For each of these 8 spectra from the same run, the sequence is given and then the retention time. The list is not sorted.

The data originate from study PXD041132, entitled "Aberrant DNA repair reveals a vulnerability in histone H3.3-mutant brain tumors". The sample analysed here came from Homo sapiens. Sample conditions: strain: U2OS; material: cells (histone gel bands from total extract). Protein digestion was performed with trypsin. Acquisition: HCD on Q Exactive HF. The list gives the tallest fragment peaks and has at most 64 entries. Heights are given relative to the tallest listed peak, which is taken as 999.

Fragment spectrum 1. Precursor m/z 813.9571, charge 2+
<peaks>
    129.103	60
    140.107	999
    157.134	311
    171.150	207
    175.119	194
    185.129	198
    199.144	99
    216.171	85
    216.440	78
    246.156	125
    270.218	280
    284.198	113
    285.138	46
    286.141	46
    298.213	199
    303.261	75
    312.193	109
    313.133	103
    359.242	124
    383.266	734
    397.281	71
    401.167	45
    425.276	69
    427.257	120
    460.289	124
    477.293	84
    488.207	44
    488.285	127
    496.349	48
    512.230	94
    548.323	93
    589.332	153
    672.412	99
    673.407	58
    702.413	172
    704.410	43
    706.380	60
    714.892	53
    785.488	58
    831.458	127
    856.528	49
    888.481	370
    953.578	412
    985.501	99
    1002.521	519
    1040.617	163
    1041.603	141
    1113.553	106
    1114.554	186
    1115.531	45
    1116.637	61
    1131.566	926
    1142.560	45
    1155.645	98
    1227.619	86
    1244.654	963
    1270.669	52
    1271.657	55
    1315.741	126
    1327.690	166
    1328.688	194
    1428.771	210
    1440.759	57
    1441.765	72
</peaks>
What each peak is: 157.134 int IA-CO, 171.150 a2, 175.119 y1, 185.129 int IA, 199.144 b2, 246.156 y2, 270.218 int K[Propionyl]L-CO, 284.198 int VK[Propionyl], 298.213 int K[Propionyl]L, 359.242 y3, 383.266 b3, 397.281 int VK[Propionyl]L, 427.257 int K[Propionyl]LE, 460.289 y4, 496.349 b4, 589.332 y5, 702.413 y6, 706.380 y12-NH3^2, 714.892 y12^2, 831.458 y7, 888.481 y8, 985.501 y9-NH3, 1002.521 y9, 1113.553 y10-H2O, 1131.566 y10, 1227.619 y11-NH3, 1244.654 y11, 1428.771 y12
Matches:
  VVK[Propionyl]LENGEIETIAR: 90%
RT: 53.1 min

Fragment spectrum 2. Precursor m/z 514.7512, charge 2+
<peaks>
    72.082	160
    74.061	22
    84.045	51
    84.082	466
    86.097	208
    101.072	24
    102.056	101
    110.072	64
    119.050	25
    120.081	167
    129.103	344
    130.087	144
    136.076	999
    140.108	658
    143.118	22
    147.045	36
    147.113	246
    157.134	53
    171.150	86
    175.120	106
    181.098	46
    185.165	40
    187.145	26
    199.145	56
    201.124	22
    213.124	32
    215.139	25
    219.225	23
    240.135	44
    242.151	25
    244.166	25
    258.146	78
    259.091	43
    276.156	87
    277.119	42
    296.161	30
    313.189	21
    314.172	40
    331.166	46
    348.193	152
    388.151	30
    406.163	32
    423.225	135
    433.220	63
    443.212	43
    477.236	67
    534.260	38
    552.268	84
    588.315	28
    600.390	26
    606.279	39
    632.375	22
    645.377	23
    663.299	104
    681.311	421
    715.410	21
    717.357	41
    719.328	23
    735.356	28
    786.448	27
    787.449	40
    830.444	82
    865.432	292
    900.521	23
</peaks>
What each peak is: 84.045 Imm-E-H2O, 84.082 Imm-K-NH3, 102.056 Imm-E, 120.081 Imm-F, 129.103 y1-H2O, 130.087 y1-NH3, 136.076 Imm-Y, 147.113 y1, 258.146 y2-H2O, 259.091 int EE, 276.156 y2, 277.119 int EF, 296.161 int K[Propionyl]E-H2O, 314.172 int K[Propionyl]E, 331.166 b2-NH3, 348.193 b2, 388.151 int EEF-H2O, 406.163 int EEF, 423.225 y3, 433.220 y6^2, 443.212 int K[Propionyl]EE, 477.236 b3, 534.260 y4-H2O, 552.268 y4, 606.279 b4, 663.299 y5-H2O, 681.311 y5, 865.432 y6
Matches:
  YK[Propionyl]EEFEK: 90%
RT: 38.8 min

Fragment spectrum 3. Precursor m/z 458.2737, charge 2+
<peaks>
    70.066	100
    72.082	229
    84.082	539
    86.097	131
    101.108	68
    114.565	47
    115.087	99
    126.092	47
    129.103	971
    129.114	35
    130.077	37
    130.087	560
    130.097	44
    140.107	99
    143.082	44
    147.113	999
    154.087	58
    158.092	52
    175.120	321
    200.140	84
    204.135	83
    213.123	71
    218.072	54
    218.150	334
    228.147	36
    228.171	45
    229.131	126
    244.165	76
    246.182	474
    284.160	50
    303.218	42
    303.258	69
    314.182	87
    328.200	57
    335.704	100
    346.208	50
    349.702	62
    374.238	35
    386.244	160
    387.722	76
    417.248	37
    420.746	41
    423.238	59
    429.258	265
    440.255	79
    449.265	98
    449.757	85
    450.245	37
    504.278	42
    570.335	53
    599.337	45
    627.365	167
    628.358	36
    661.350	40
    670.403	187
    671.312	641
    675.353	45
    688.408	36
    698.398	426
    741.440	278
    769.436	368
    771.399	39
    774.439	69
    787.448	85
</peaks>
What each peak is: 84.082 Imm-K-NH3, 101.108 Imm-K, 129.103 y1-H2O, 129.114 Imm-R, 130.087 y1-NH3, 147.113 y1, 200.140 y2-H2O, 218.150 y2, 228.147 b2, 314.182 b6^2, 328.200 y4-H2O, 335.704 y7-H2O^2, 346.208 y4, 349.702 b7^2, 417.248 y5, 449.265 parent-H2O^2, 449.757 parent-NH3^2, 504.278 y6, 570.335 b5, 627.365 b6, 670.403 a7, 688.408 y7, 698.398 b7, 741.440 a8, 769.436 b8
Matches:
  ARK[Propionyl]SAGAAK: 90%
RT: 24.2 min

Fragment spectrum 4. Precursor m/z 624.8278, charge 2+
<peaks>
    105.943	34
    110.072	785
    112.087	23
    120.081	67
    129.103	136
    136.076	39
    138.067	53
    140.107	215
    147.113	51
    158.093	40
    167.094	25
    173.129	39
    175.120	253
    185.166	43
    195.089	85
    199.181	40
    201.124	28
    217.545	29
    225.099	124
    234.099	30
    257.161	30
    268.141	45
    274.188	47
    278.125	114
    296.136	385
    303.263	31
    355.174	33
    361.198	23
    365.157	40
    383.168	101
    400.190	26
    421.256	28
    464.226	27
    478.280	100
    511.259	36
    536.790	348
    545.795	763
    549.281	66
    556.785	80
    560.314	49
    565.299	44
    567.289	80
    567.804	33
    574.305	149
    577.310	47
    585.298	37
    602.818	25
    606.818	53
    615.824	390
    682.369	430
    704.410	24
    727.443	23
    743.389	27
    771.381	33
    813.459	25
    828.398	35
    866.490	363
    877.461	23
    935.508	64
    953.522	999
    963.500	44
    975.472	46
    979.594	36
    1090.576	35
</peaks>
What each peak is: 110.072 Imm-H, 112.087 Imm-R-NH3, 120.081 Imm-F, 158.093 y1-NH3, 167.094 int GH-CO, 175.120 y1, 195.089 int GH, 225.099 int HS, 257.161 y2-NH3, 268.141 a3, 274.188 y2, 278.125 b3-H2O, 296.136 b3, 355.174 a4, 365.157 b4-H2O, 383.168 b4, 421.256 y3, 478.280 y4, 536.790 y9-H2O^2, 545.795 y9^2, 549.281 b5-H2O, 565.299 y10-H2O^2, 567.289 b5, 574.305 y10^2, 615.824 parent-H2O^2, 682.369 y6, 743.389 a7, 771.381 b7, 828.398 b8, 866.490 y7, 935.508 y8-H2O, 953.522 y8, 975.472 b9, 1090.576 y9
Matches:
  TGHSK[Propionyl]GFGFVR: 90%
RT: 47.1 min

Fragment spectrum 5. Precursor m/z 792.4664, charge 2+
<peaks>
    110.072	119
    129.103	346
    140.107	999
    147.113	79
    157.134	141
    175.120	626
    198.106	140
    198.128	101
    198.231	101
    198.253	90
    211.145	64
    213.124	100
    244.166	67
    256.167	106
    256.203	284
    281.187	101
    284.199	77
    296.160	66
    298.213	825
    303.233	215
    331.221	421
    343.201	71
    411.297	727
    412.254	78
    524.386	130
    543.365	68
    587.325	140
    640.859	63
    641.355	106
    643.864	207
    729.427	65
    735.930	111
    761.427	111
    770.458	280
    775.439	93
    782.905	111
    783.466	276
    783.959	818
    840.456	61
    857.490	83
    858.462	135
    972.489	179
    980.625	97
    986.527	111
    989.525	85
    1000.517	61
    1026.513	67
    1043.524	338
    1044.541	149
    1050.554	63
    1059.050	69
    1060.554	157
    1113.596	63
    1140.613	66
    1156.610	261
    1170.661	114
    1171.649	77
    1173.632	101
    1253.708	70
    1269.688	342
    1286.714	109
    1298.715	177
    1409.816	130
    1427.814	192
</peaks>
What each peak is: 175.120 y1, 281.187 b2-NH3, 298.213 b2, 331.221 y2, 411.297 b3, 412.254 b7^2, 524.386 b4, 587.325 y10^2, 643.864 y11^2, 735.930 y12^2, 761.427 y6, 783.466 parent-H2O^2, 783.959 parent-NH3^2, 972.489 y8-NH3, 989.525 y8, 1043.524 y9-NH3, 1060.554 y9, 1156.610 y10-NH3, 1173.632 y10, 1253.708 b11, 1269.688 y11-NH3, 1286.714 y11, 1409.816 b12
Matches:
  LK[Propionyl]LIANNTTVERR: 90%
RT: 45.7 min

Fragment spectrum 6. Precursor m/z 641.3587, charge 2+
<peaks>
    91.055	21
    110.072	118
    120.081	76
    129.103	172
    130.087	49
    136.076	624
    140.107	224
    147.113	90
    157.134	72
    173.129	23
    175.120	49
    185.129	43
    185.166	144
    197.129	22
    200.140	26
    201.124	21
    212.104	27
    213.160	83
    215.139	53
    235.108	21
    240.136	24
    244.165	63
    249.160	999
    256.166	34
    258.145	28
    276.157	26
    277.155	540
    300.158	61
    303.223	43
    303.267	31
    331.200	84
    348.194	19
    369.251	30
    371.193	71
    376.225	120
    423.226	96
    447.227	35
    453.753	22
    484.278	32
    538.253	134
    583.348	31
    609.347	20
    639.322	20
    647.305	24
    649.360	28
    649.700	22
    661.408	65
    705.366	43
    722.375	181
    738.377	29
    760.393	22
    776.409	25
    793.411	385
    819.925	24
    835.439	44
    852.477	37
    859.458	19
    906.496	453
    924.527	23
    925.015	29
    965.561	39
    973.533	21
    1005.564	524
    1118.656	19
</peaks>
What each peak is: 120.081 Imm-F, 129.103 y1-H2O, 130.087 y1-NH3, 136.076 Imm-Y, 147.113 y1, 157.134 int LA-CO, 185.129 int LA, 185.166 int IV-CO, 213.160 int IV, 249.160 a2, 256.166 int AK[Propionyl], 258.145 y2-H2O, 276.157 y2, 277.155 b2, 300.158 int K[Propionyl]D, 369.251 int LAK[Propionyl], 371.193 int AK[Propionyl]D, 376.225 b3, 423.226 y3, 447.227 int K[Propionyl]DF, 453.753 y7^2, 484.278 int LAK[Propionyl]D, 538.253 y4, 722.375 y5, 793.411 y6, 906.496 y7, 1005.564 y8, 1118.656 y9
Matches:
  YIVLAK[Propionyl]DFEK: 90%
RT: 57.2 min

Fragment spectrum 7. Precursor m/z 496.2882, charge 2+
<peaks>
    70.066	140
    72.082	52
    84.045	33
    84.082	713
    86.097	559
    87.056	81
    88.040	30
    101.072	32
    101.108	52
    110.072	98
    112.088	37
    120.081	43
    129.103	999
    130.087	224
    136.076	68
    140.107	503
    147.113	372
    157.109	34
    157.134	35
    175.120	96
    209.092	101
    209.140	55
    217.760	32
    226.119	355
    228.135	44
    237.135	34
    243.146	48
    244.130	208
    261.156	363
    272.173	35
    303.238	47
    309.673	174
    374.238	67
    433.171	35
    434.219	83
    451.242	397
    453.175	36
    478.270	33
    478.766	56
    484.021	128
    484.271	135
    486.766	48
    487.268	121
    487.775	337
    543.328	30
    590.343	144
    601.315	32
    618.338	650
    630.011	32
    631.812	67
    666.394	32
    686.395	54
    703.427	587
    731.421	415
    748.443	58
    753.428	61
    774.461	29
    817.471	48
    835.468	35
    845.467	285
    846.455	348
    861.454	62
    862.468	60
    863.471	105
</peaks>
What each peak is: 84.082 Imm-K-NH3, 86.097 Imm-L/I, 87.056 Imm-N, 101.108 Imm-K, 112.088 Imm-R-NH3, 129.103 y1-H2O, 130.087 y1-NH3, 136.076 Imm-Y, 147.113 y1, 243.146 y2-H2O, 244.130 y2-NH3, 261.156 y2, 309.673 b5^2, 374.238 y3, 434.219 b4, 487.775 parent-NH3^2, 590.343 a5, 601.315 b5-NH3, 618.338 b5, 703.427 a6, 731.421 b6, 817.471 a7, 835.468 y7, 845.467 b7
Matches:
  RGYGK[Propionyl]INK: 90%
RT: 32.6 min

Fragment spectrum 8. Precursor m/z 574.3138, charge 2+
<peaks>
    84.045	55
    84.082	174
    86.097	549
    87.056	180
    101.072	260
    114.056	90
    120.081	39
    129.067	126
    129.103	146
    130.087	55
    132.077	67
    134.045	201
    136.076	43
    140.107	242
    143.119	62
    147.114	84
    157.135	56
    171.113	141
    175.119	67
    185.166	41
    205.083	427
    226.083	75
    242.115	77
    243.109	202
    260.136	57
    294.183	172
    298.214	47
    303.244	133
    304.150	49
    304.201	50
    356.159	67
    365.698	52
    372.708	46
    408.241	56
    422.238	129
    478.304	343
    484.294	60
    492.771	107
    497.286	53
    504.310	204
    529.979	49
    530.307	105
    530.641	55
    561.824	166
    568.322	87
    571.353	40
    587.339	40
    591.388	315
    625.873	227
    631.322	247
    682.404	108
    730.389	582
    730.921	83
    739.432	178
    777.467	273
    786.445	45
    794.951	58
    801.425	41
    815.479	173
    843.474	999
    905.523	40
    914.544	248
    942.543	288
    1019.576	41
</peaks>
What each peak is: 84.045 Imm-Q-NH3, 84.082 Imm-K-NH3, 86.097 Imm-L/I, 87.056 Imm-N, 101.072 a2, 120.081 Imm-F, 129.067 b2, 129.103 y1-H2O, 130.087 y1-NH3, 147.114 y1, 226.083 b3-NH3, 243.109 b3, 294.183 y2, 478.304 y3, 484.294 int WIK[Propionyl], 591.388 y4, 777.467 y5, 905.523 y6, 1019.576 y7
Matches:
  GANQWIK[Propionyl]FK: 90%
RT: 54.0 min